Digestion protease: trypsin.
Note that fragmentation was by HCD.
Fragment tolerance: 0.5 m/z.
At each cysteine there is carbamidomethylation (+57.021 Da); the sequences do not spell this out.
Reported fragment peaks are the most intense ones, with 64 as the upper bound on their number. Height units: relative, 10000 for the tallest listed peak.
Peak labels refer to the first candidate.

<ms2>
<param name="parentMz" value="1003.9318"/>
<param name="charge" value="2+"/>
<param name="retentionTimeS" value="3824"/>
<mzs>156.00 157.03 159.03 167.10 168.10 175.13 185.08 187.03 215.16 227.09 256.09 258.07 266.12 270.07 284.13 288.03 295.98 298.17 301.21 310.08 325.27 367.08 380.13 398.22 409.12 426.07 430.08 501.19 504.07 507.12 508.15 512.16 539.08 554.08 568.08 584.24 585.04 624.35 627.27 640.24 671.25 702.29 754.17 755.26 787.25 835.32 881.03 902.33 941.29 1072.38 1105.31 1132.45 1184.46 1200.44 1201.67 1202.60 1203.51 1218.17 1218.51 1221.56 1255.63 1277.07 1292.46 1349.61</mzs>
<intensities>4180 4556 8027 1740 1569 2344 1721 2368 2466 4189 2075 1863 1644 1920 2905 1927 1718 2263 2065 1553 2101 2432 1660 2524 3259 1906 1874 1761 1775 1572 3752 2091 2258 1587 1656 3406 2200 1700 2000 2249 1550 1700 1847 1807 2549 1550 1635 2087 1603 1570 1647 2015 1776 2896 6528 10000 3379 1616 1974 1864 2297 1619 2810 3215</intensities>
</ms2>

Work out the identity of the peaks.
y1 = 156.00; y2 = 227.09; y3 = 298.17; y5 = 539.08; y6 = 640.24; y7 = 787.25; y8 = 902.33; y10 = 1132.45; y11 = 1292.46; b3 = 258.07; b5 = 501.19; b10 = 1105.31; y4-NH3 = 409.12; b6-H2O = 584.24; b4-H2O or y4 = 426.07; imm(W) = 159.03

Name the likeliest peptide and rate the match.
AGEWGTICDDDFTLQAAH, 99%